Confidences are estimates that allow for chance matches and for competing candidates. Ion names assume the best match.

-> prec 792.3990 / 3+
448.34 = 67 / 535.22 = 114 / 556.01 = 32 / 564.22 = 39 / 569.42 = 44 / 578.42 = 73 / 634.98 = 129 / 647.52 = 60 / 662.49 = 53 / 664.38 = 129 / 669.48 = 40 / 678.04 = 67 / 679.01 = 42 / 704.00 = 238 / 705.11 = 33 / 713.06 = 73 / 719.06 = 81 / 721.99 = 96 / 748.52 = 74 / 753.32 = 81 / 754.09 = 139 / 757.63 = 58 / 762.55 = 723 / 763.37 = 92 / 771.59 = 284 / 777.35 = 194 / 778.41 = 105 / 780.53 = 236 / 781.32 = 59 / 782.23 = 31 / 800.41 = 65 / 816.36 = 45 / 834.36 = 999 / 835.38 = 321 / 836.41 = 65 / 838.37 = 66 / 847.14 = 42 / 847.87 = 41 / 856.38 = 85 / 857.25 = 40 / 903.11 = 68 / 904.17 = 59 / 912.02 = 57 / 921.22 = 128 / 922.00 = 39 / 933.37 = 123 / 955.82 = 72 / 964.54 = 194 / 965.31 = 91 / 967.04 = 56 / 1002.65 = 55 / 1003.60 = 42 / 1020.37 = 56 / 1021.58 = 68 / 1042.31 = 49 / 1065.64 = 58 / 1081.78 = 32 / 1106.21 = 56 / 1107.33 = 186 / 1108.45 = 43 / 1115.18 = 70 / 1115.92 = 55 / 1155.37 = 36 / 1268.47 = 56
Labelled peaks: y4 448.34, y5 535.22, y6 664.38, y7 777.35, y8 834.36, y9 933.37, y18++ 967.04, y21+++ 754.09, b11++ 634.98, b14++ 771.59, b16++ 856.38, b17++ 921.22, b18++ 964.54, b20++ 1065.64, b21++ 1115.18, y8-H2O 816.36, b14-H2O++ 762.55, b13++ or y20+++ 721.99, y7 M+1 778.41, y8 M+1 835.38
Peptide: DPTEEDINKILSSVGIESDSVK [0.99]
PTMs: none
Chemical formula: C100H167N25O41
Calculated monoisotopic mass: 2374.1751 Da
Error: +0.0 ppm
Cleavages seen: 11 of 21
Species: Bemisia tabaci

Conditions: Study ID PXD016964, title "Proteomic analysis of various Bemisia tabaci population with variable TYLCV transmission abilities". The sample was sourced from Bemisia tabaci. Sample details: material: whole adult insects; medium: cotton seedlings. The protease here was trypsin. Instrument | LTQ Orbitrap Velos. Fragment tolerance: 0.5 m/z.